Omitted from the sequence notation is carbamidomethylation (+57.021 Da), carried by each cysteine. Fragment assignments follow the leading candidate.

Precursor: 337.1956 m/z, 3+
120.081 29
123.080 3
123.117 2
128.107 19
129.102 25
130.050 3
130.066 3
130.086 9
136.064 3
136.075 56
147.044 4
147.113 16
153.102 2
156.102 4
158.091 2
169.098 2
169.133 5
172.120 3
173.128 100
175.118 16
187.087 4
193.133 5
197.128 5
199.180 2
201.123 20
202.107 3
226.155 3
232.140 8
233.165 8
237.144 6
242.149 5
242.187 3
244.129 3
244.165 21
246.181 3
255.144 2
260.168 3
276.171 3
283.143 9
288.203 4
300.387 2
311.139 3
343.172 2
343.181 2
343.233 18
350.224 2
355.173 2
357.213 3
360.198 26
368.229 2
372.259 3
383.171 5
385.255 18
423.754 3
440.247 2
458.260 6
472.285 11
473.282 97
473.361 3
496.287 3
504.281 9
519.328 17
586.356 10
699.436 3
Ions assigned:
147.113	y1
246.181	y2
343.233	y3
172.120	y3++
458.260	y4
586.356	y5
699.436	y6
350.224	y6++
423.754	y7++
311.139	b2
129.102	y1-H2O
130.086	y1-NH3
440.247	y4-H2O
283.143	a2
357.213	int LKD
504.281	int FLKD
120.081	imm F
136.075	imm Y
Possible identities: {"YFLKDPVK": "very high, 99%"}
Modifications: none
Theoretical neutral mass: 1008.5644 Da
Cleavages seen: 7 of 7
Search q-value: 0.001
Precursor neutral mass: 1008.565 Da
Residues whose order the peaks leave open: none

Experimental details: The specimen is from Arabidopsis thaliana. Recorded for this sample: strain: Col-0; genotype: wild type; material: thylakoid grana fraction. For digestion, trypsin was used. These are HCD spectra acquired on Q Exactive.